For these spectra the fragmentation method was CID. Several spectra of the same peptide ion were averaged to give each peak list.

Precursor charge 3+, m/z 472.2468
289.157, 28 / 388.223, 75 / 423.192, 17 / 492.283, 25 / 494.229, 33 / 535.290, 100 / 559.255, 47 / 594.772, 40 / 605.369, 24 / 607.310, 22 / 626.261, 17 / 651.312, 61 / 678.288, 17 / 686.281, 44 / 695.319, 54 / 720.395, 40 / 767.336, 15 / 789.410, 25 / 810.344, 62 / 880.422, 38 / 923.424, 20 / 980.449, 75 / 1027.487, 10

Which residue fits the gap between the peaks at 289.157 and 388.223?
Gap of 99.066 observed, consistent with residue mass 99.068 for valine (V).

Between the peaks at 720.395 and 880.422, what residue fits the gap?
A difference of 160.027 is observed; it matches cysteine (C) with carbamidomethylation, residue mass 160.031.

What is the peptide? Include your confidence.
IIAHGIN(deam)C(cam)FVNR
Match probability: 99%
Competing matches: none in contention

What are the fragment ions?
{"y2": 289.157, "y3": 388.223, "internal-HGIN(deam)": 423.192, "b5": 492.283, "y4": 535.290, "y9^2": 559.255, "y10^2": 594.772, "b6": 605.369, "y11^2": 651.312, "y5-NH3": 678.288, "y5": 695.319, "b7": 720.395, "y6": 810.344, "b8": 880.422, "y7": 923.424, "y8": 980.449, "b9": 1027.487}